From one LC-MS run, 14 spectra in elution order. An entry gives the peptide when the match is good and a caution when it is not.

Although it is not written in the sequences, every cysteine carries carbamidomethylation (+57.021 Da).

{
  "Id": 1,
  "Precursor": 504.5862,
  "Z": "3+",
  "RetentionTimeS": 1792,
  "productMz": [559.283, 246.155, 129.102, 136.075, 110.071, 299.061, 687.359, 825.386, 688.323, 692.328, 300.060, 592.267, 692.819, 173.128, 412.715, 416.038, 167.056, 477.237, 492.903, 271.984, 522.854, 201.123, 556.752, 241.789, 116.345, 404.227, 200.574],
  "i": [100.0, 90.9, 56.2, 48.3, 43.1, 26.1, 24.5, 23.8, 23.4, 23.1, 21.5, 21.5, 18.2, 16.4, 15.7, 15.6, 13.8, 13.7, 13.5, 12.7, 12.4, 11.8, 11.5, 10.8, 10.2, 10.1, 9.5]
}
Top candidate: KSIAATDHEPTDAR, probability 99%
Annotated peaks:
110.071  H immonium
173.128  int(SI-CO)
201.123  int(SI)
246.155  y2
412.715  b8²⁺
477.237  b9²⁺
556.752  y10²⁺
559.283  y5
592.267  y11²⁺
687.359  b7
688.323  y6
692.328  y13²⁺
825.386  y7

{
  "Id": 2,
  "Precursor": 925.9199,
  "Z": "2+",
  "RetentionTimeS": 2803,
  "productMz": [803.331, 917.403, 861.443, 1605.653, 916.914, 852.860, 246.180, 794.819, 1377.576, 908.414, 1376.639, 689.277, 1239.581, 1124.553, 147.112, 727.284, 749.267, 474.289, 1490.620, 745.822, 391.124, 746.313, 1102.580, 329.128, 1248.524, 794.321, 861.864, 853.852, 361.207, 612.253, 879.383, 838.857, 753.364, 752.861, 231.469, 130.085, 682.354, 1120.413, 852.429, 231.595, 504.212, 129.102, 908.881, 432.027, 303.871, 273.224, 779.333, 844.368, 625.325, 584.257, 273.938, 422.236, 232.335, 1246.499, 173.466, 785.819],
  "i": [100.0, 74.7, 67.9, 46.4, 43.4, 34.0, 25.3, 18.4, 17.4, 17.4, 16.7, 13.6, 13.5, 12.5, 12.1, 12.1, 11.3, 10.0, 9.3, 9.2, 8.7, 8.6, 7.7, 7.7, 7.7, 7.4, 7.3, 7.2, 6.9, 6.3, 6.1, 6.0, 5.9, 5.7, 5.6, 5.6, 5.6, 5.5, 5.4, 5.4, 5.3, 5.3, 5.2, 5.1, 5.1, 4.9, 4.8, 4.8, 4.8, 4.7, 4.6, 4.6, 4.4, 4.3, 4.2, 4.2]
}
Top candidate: CSVQHDSNAVQELDVK plus a sodium ion in place of a proton (+21.982 Da), site not determined, probability 90%
Annotated peaks:
129.102  y1-H2O
130.085  y1-NH3
147.112  y1
246.180  y2
329.128  b3-H2O
361.207  y3
474.289  y4
584.257  a5
612.253  b5
625.325  y5
689.277  b12²⁺
727.284  b6
745.822  b13²⁺
752.861  y13²⁺
753.364  y6
794.321  b14-H2O²⁺
794.819  b14-NH3²⁺
803.331  b14²⁺
844.368  b15-NH3²⁺
852.429  y7
852.860  b15²⁺
916.914  parent-H2O²⁺
917.403  parent-NH3²⁺
1124.553  y10
1239.581  y11
1376.639  y12
1490.620  b13
1605.653  b14

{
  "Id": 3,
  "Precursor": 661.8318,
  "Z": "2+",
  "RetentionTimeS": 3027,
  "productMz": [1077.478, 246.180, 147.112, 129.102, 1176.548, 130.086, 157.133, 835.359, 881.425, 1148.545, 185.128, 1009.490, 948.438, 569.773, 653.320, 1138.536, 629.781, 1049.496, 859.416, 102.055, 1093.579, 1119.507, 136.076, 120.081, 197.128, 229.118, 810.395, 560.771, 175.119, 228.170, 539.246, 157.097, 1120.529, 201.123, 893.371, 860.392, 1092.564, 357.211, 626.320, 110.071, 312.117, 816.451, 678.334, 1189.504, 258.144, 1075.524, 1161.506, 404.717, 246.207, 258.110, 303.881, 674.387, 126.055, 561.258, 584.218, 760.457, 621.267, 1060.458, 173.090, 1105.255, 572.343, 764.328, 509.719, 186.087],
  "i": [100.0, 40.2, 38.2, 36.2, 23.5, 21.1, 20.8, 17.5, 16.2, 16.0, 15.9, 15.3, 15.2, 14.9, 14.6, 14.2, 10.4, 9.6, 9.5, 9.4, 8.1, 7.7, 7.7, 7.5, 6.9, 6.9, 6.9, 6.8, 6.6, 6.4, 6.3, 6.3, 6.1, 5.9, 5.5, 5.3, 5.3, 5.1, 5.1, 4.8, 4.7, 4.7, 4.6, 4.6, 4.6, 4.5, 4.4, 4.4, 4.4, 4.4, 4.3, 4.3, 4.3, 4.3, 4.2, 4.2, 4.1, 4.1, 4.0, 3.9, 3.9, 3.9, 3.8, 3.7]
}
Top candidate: ALEQANGELEVK, carrying a sodium ion in place of a proton (+21.982 Da) at an undetermined site, probability 90%
Annotated peaks:
102.055  E immonium
129.102  y1-H2O
130.086  y1-NH3
147.112  y1
157.133  a2
185.128  b2
186.087  int(AN)
201.123  int(EV-CO)
228.170  y2-H2O
229.118  int(EV)
246.180  y2
258.110  int(EQ)
357.211  y3-H2O
561.258  y10-NH3²⁺
569.773  y10²⁺
653.320  parent-NH3²⁺
810.395  y7
835.359  b8
881.425  y8
948.438  b9
1009.490  y9
1060.458  b10-NH3
1077.478  b10
1120.529  y10-H2O
1138.536  y10
1176.548  b11

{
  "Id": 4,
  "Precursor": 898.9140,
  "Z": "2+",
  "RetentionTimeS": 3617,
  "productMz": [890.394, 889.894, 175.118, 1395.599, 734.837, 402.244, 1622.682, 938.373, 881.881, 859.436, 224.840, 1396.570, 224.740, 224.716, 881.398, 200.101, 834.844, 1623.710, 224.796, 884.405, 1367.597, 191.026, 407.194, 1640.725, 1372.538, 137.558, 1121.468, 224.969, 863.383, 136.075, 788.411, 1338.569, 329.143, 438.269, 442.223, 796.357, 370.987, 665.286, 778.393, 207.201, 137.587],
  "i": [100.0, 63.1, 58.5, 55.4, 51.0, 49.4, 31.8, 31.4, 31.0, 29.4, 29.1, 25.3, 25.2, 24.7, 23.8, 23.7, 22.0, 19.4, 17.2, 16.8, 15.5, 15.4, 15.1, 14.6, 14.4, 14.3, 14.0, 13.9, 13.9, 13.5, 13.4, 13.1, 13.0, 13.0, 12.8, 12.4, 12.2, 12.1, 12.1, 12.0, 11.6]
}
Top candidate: AQEINSGSEAWAEVQR and a sodium ion in place of a proton (+21.982 Da), position not fixed by the fragments, probability 90%
Annotated peaks:
175.118  y1
200.101  b2
329.143  b3
402.244  y3
442.223  b4
734.837  y13²⁺
788.411  y6
859.436  y7
863.383  y15²⁺
889.894  parent-H2O²⁺
890.394  parent-NH3²⁺
938.373  b9
1338.569  y12-NH3
1622.682  b15

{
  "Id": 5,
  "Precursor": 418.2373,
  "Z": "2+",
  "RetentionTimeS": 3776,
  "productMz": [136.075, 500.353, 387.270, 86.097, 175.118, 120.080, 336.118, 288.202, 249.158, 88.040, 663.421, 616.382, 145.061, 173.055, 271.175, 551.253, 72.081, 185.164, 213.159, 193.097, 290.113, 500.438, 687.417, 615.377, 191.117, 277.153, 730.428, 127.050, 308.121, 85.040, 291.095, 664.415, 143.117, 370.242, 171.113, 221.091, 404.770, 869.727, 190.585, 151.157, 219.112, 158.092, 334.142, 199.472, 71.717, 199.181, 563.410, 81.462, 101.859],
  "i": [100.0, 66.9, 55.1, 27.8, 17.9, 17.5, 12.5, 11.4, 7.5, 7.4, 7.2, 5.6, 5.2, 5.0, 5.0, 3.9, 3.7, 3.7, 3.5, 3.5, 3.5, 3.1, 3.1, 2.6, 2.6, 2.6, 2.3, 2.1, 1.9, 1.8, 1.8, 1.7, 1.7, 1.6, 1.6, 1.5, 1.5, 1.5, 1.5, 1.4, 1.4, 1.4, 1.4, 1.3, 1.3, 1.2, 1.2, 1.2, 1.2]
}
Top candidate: GYDIVLR, probability 25%; alternatively GDYLVLR, probability 25%; alternatively GDYIVIR, probability 25%; alternatively something else, probability 25%
Annotated peaks under the best match:
72.081  V immonium
86.097  L/I immonium
88.040  D immonium
136.075  Y immonium
158.092  y1-NH3
175.118  y1
185.164  int(IV-CO)
193.097  a2
213.159  int(IV)
221.091  b2
271.175  y2-NH3
288.202  y2
308.121  a3
336.118  b3
370.242  y3-NH3
387.270  y3
500.353  y4
615.377  y5

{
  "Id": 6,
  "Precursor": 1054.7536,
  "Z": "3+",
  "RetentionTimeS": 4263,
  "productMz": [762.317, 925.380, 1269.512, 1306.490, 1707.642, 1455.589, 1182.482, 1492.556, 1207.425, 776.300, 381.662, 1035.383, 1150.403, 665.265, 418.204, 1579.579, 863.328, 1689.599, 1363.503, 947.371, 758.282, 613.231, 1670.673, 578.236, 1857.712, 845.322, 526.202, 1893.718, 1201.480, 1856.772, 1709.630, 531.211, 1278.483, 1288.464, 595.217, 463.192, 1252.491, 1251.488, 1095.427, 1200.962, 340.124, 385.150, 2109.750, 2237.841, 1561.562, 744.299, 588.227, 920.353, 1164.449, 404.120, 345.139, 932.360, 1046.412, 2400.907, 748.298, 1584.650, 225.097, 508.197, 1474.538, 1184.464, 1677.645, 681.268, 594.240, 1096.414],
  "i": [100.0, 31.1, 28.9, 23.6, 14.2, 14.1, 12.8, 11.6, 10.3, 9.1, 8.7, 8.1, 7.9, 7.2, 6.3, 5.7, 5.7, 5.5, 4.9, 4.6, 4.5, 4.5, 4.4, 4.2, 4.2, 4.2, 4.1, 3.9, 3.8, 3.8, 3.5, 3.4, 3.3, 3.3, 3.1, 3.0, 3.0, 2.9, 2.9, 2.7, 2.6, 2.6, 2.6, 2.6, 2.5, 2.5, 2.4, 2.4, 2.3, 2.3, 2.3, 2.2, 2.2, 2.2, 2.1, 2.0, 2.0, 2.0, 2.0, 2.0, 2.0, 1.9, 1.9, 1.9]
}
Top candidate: NCEITCRPEEECVFQNN(deam)NWSCVCR, probability 25%; alternatively NCEITCRPEEECVFQN(deam)NNWSCVCR, probability 25%; alternatively NCEITCRPEEECVFQNNN(deam)WSCVCR, probability 20%; alternatively NCEITCRPEEECVFQ(deam)NNNWSCVCR, probability 5%; alternatively something else, probability 25%
Annotated peaks under the best match:
404.120  b3
594.240  y4
681.268  y5
1096.414  y8
1184.464  y18-NH3²⁺
1561.562  b12-NH3
1584.650  y12
1677.645  b13

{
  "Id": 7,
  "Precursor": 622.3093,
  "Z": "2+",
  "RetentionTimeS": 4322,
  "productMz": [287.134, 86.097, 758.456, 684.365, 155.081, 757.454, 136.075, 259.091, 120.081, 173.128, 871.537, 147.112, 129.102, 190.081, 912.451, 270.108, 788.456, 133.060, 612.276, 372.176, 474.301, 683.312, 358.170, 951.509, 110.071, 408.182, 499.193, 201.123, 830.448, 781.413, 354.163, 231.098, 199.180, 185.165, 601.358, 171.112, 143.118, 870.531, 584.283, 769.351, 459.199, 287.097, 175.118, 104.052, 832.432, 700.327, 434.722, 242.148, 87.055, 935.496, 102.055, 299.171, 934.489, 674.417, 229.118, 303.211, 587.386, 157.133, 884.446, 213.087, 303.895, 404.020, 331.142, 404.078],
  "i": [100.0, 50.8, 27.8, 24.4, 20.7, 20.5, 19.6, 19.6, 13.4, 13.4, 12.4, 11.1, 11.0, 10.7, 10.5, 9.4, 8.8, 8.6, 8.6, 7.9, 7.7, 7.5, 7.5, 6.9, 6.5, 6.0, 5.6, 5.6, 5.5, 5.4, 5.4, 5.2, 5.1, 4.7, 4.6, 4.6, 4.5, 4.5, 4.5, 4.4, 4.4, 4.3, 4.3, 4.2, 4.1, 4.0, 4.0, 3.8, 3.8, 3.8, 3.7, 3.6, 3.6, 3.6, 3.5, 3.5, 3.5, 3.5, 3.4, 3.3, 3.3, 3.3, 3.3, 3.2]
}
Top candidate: QLGCGLAVSAPGN, probability 99%
Annotated peaks:
86.097  L/I immonium
87.055  N immonium
133.060  y1
190.081  y2
242.148  b2
270.108  y3-NH3
287.134  y3
299.171  b3
331.142  int(LGC)
358.170  y4
459.199  b4
499.193  b5-NH3
612.276  b6-NH3
683.312  b7-NH3

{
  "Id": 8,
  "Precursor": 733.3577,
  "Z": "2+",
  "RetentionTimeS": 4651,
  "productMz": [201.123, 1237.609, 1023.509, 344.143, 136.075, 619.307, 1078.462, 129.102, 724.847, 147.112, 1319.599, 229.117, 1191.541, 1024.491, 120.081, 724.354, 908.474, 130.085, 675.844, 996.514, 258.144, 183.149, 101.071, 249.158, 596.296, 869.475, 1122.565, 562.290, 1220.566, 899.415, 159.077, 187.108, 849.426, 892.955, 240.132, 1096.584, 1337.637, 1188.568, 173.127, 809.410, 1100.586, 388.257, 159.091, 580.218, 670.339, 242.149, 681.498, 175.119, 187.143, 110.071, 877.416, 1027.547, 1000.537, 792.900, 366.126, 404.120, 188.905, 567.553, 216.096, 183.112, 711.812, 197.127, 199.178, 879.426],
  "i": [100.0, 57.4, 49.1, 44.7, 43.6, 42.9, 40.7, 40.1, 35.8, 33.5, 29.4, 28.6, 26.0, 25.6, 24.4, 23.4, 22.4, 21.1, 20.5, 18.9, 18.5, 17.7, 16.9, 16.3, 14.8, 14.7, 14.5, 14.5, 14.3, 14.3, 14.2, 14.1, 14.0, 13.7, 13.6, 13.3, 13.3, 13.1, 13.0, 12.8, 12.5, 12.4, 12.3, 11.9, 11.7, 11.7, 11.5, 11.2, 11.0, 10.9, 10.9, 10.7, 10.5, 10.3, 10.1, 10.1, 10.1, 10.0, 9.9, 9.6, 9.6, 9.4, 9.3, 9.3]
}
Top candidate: DIDVDVNVGEIQK and a sodium ion in place of a proton (+21.982 Da), position not fixed by the fragments, probability 90%
Annotated peaks:
101.071  Q immonium
129.102  y1-H2O
130.085  y1-NH3
147.112  y1
201.123  a2
229.117  b2
242.149  int(IQ)
258.144  y2-NH3
344.143  b3
388.257  y3
596.296  y5
619.307  y11²⁺
675.844  y12²⁺
724.354  parent-H2O²⁺
724.847  parent-NH3²⁺
809.410  y7
908.474  y8
1023.509  y9
1078.462  b10
1122.565  y10
1191.541  b11
1220.566  y11-NH3
1237.609  y11
1319.599  b12

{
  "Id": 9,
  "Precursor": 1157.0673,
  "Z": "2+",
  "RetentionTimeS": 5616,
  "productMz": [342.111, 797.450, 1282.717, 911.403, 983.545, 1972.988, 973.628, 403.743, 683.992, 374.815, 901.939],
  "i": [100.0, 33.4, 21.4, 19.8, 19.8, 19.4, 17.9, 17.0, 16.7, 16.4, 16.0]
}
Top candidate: LSGKPTNVSVSVIMSEGDGICY, probability 60%; alternatively something else, probability 40%
Annotated peaks:
342.111  y2
797.450  b8
983.545  b10
1282.717  b13

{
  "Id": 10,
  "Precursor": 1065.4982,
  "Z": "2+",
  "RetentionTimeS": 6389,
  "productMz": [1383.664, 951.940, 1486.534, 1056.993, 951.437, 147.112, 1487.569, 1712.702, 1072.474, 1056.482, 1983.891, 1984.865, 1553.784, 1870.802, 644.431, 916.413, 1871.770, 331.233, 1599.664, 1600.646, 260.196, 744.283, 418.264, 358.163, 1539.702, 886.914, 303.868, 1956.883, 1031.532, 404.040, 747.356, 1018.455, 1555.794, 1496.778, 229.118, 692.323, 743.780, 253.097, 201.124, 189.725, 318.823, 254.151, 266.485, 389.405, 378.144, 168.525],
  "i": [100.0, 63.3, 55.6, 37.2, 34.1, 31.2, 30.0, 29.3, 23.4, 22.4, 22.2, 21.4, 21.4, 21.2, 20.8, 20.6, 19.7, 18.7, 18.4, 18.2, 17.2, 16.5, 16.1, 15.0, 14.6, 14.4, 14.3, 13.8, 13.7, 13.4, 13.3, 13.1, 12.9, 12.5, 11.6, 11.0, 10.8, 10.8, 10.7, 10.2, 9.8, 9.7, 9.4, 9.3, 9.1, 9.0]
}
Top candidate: IDEYAENTYYSDIISALK plus a sodium ion in place of a proton (+21.982 Da), site not determined, probability 90%
Annotated peaks:
147.112  y1
201.124  a2
229.118  b2
260.196  y2
331.233  y3
358.163  b3
418.264  y4
644.431  y6
886.914  y15²⁺
951.437  y16²⁺
951.940  y16²⁺+i
1031.532  y9
1056.482  parent-H2O²⁺
1056.993  parent-NH3²⁺
1486.534  b12
1599.664  b13
1712.702  b14
1870.802  b16
1983.891  b17

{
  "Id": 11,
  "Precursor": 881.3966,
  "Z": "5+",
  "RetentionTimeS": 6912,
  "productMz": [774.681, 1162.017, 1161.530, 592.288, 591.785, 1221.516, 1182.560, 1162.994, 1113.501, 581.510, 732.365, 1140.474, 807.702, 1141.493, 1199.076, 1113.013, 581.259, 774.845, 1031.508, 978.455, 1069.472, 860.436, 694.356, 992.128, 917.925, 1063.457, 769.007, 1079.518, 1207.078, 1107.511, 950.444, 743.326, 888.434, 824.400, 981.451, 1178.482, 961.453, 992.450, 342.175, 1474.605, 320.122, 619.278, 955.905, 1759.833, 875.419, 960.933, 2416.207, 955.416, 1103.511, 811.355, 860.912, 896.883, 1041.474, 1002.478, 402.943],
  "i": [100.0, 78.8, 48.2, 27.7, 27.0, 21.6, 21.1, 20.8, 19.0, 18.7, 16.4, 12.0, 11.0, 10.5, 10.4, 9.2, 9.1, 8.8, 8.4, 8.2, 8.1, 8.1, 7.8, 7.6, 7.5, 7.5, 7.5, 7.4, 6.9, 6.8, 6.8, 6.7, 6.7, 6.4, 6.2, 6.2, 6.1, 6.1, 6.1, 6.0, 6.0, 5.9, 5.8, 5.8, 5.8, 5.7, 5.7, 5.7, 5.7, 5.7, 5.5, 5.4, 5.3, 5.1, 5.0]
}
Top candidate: FDGLWIDMNEPSSFVN(deam)GAVPSGCSDATLNHPPYMPHVEGR with an M+1 precursor, probability 75%; alternatively FDGLWIDMNEPSSFVNGAVPSGCSDATLNHPPYMPHVEGR with an M+2 precursor, probability 5%; alternatively FDGLWIDMNEPSSFVNGAVPSGCSDATLN(deam)HPPYMPHVEGR with an M+1 precursor, probability 5%
Annotated peaks under the best match:
320.122  b3
591.785  y10²⁺
592.288  y10²⁺+i
619.278  b5
694.356  y6
732.365  b6
774.681  y21³⁺
807.702  y22³⁺
824.400  y14²⁺
1069.472  y19²⁺
1161.530  y21²⁺
1182.560  y10
1221.516  b10
1474.605  b13-H2O

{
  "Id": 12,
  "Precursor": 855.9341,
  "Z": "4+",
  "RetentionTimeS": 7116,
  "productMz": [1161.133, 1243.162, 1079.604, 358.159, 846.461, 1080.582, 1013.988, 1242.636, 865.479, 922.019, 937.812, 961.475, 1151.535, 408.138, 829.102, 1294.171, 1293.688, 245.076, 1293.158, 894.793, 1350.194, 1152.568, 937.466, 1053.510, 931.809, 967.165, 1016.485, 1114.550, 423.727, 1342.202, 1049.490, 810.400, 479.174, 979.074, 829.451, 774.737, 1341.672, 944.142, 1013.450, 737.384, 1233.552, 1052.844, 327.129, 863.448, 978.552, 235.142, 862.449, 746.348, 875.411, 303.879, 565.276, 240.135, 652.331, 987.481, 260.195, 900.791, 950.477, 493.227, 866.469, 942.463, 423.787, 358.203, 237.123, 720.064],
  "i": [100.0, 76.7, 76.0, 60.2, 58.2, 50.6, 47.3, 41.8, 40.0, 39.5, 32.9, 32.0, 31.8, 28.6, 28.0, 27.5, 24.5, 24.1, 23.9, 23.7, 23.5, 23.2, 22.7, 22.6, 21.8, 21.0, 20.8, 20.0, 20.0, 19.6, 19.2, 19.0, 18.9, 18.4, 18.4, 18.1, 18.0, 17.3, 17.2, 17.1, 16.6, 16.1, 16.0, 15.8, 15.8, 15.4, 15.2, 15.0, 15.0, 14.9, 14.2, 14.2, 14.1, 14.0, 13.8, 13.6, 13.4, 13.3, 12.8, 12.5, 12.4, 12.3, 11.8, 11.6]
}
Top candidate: IDEYAENTYYSDIISALKNIEKPGETTTLK with an M+1 precursor, probability 90%
Annotated peaks:
260.195  y2
358.159  b3
408.138  int(DEY)
423.727  y8²⁺
479.174  int(DEYA)
720.064  y20³⁺
846.461  y8
862.449  y23³⁺
865.479  y16²⁺
922.019  y17²⁺
967.165  y26³⁺
978.552  y18²⁺
1079.604  y20²⁺
1161.133  y21²⁺
1242.636  y22²⁺
1293.158  y23²⁺
1341.672  y24-NH3²⁺
1350.194  y24²⁺

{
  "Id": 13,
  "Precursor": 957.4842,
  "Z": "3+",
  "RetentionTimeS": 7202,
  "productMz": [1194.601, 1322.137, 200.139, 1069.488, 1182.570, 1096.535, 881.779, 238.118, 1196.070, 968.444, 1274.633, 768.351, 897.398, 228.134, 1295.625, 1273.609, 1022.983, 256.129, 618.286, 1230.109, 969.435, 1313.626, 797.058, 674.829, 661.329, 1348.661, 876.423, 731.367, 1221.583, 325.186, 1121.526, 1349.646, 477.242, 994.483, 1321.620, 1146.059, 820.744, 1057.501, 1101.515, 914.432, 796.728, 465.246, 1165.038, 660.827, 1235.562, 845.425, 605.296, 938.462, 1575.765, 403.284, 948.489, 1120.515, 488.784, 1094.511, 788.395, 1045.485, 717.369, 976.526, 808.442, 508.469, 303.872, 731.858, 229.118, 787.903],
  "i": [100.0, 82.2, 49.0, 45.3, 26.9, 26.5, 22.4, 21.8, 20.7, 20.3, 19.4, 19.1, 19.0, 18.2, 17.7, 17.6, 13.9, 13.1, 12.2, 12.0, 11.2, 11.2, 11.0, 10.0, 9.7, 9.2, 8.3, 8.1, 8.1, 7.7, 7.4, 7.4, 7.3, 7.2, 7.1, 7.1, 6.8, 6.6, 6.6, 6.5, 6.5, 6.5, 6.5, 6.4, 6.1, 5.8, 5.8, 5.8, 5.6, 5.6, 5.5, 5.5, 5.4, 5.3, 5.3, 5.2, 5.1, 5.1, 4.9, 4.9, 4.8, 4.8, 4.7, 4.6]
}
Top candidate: NLPSAPVFGNSIENILLTAEYQTSNR with a sodium ion in place of a proton (+21.982 Da) (unlocalised), probability 90%
Annotated peaks:
200.139  a2
228.134  b2
238.118  int(PSA-H2O)
256.129  int(PSA)
325.186  b3
465.246  b5-H2O
477.242  y4
605.296  y5
768.351  y6
808.442  b8-H2O
897.398  y7
968.444  y8
994.483  y17²⁺
1022.983  y18²⁺
1069.488  y9
1096.535  y19²⁺
1146.059  y20²⁺
1182.570  y10
1194.601  y21²⁺
1221.583  y22-NH3²⁺
1230.109  y22²⁺
1273.609  y23²⁺
1313.626  y24-NH3²⁺
1322.137  y24²⁺
1348.661  b13
1575.765  b15

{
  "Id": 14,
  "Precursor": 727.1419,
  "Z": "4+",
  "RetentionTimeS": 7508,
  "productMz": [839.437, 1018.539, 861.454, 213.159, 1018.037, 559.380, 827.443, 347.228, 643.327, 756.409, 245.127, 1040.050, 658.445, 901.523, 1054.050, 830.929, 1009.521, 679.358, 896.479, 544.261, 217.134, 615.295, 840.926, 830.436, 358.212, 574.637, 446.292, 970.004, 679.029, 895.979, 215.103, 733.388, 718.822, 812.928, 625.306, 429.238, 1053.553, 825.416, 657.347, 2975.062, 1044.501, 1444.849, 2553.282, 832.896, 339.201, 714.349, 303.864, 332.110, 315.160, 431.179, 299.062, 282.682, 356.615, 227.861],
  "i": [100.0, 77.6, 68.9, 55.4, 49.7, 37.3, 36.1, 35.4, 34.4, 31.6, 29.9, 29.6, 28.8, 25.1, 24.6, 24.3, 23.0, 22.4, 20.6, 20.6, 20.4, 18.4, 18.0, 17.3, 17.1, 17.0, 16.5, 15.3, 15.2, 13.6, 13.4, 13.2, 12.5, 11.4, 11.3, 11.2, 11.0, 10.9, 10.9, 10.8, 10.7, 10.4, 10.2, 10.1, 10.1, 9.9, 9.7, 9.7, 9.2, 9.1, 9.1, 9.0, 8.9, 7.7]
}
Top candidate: VLVDTDIAPFIPDFTPLQNEVLVSLK with a sodium ion in place of a proton (+21.982 Da) (unlocalised), probability 40%; alternatively something else, probability 60%
Annotated peaks:
213.159  b2
339.201  int(PLQ)
347.228  y3
358.212  int(PFI)
446.292  y4
559.380  y5
625.306  b6-H2O
643.327  b6
658.445  y6
756.409  b7
812.928  y14²⁺
827.443  b8
861.454  y15²⁺
901.523  y8
1040.050  y18²⁺
1053.553  b10-H2O

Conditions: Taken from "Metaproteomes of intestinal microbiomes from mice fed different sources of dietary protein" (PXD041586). Fecal pellets bead-beaten in SDT buffer, FASP with trypsin digestion; 600 ng peptides on 75 cm C18 EASY-Spray column, 140-min gradient, Q Exactive HF data-dependent acquisition; spectral counting. The sample: strain: C57BL/6J; material: feces; treatment: 20% casein protein diet. Cleaved with trypsin. Peptides were fragmented with HCD and the spectra were recorded on Q Exactive HF.